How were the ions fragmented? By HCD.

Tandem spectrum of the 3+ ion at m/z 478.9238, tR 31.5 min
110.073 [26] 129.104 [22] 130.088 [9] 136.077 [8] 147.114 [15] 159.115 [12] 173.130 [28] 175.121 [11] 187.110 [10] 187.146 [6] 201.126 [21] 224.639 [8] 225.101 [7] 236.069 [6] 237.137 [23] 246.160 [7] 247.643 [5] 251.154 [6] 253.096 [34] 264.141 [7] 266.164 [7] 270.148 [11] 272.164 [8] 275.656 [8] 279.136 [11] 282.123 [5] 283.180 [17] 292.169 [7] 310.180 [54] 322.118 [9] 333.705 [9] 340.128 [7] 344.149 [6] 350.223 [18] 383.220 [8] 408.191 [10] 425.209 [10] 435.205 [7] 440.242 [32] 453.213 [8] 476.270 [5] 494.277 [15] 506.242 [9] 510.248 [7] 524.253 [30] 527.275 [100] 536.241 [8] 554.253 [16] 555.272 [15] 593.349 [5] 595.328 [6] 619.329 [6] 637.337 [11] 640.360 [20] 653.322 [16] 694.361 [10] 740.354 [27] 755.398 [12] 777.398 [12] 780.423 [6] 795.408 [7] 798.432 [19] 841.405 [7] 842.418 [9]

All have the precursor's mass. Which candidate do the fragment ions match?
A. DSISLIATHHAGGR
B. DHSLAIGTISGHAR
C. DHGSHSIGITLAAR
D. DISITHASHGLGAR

Result: B, DHSLAIGTISGHAR. Counting the matched b and y ions gives 1 for A, 15 for B, 4 for C and 3 for D.

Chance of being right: 99%
Assignments: [(110.073, "immonium H"), (173.130, "int SL-CO"), (175.121, "y1"), (201.126, "int SL"), (225.101, "a2"), (246.160, "y2"), (253.096, "b2"), (264.141, "y5++"), (272.164, "int SLA"), (282.123, "int SGH"), (322.118, "b3-H2O"), (340.128, "b3"), (383.220, "y3"), (435.205, "b4-H2O"), (440.242, "y4"), (453.213, "b4"), (506.242, "b5-H2O"), (510.248, "y5-NH3"), (524.253, "b5"), (527.275, "y5"), (619.329, "b6-H2O"), (637.337, "b6"), (640.360, "y6"), (694.361, "b7"), (777.398, "b8-H2O"), (780.423, "y8-H2O"), (795.408, "b8"), (798.432, "y8")]